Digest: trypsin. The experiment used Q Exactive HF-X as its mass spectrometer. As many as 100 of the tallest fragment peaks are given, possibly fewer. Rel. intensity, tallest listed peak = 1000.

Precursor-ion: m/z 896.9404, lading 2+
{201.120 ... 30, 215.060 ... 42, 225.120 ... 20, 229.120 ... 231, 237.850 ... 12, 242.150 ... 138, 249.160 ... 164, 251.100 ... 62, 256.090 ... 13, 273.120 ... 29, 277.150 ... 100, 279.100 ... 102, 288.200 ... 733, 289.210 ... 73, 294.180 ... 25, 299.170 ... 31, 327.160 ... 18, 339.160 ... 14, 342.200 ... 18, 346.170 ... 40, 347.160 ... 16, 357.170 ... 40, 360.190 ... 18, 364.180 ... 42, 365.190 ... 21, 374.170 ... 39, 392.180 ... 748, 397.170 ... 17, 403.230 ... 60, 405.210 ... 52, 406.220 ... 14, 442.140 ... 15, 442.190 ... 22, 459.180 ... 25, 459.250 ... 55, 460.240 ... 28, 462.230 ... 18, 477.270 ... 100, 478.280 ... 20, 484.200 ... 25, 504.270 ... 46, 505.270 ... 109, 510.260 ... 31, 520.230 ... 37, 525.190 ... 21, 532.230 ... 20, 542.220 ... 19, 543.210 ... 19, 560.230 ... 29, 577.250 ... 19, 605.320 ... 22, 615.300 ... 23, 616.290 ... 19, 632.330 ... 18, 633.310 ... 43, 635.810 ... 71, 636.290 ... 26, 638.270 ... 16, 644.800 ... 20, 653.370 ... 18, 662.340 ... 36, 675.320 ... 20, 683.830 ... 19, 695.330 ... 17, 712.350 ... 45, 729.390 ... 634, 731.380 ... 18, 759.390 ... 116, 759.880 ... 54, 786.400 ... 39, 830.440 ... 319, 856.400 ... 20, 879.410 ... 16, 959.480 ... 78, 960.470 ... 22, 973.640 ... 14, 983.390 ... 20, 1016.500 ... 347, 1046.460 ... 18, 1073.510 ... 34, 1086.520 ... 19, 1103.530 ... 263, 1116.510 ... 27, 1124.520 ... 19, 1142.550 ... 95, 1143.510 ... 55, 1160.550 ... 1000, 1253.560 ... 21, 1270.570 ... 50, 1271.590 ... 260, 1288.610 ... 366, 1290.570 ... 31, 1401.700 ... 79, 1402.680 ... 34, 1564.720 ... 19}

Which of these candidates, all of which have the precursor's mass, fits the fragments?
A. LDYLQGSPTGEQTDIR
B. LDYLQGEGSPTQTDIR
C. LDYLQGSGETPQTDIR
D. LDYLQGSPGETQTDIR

Answer: C
b and y ions matched in the spectrum: 13 for A, 13 for B, 16 for C and 13 for D.

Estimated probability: 99%
Fragment ions: a2 (201.120) | b2 (229.120) | internal LQ (242.150) | internal QGS (273.120) | y2 (288.200) | internal LQG (299.170) | a3 (364.180) | b3-H2O (374.170) | b3 (392.180) | y3 (403.230) | internal YLQ (405.210) | internal PQTD (442.190) | a4 (477.270) | y4 (504.270) | b4 (505.270) | y5-NH3 (615.300) | b5-NH3 (616.290) | y5 (632.330) | y12-H2O^2 (635.810) | y12-NH3^2 (636.290) | y12^2 (644.800) | y6-NH3 (712.350) | y6 (729.390) | y7 (830.440) | y8 (959.480) | y9 (1016.500) | b10-H2O (1046.460) | y10-NH3 (1086.520) | y10 (1103.530) | y11-H2O (1142.550) | b11-H2O (1143.510) | y11 (1160.550) | b12-H2O (1271.590) | y12 (1288.610) | y13 (1401.700)